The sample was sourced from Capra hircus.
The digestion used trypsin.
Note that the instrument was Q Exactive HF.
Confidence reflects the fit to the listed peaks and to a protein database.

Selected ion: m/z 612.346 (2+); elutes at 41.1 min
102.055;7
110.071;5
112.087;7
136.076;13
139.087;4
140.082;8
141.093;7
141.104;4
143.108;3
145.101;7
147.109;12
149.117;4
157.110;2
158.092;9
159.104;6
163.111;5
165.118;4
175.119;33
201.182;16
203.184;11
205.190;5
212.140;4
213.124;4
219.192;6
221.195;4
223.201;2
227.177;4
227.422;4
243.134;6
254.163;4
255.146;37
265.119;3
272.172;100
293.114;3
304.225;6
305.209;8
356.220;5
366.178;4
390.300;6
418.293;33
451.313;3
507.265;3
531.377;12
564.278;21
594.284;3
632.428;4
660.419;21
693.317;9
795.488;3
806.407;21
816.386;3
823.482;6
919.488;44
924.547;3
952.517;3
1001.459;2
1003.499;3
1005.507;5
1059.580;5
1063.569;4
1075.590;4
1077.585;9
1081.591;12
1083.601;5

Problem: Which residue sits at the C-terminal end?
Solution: The residue is arginine (R).

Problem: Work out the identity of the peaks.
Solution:
ion	m/z
y1	175.119
y2	272.172
y4	564.278
y5	693.317
y6	806.407
b1	418.293
b2	531.377
b3	660.419
b4	823.482
b5	952.517
y1-NH3	158.092
y2-NH3	255.146
a1	390.300
a3	632.428
a4	795.488
internal LE	243.134
internal EY-CO	265.119
internal EY	293.114
Imm-E	102.055
Imm-R-NH3	112.087
Imm-Y	136.076
whole tag	305.209

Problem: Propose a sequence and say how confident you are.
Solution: [+304.2054]-LLEYEPR
P(correct): 0.98

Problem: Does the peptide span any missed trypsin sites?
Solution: No missed sites.

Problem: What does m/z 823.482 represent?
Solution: The signal at m/z 823.482 corresponds to b4, namely the first 4 residues (LLEY), charge 1+.

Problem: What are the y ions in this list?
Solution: y1, y2, y4, y5 and y6.

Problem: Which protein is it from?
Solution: Vacuolar protein sorting-associated protein 16 homolog (VPS16, A0A8C2P306), residues 588 to 594.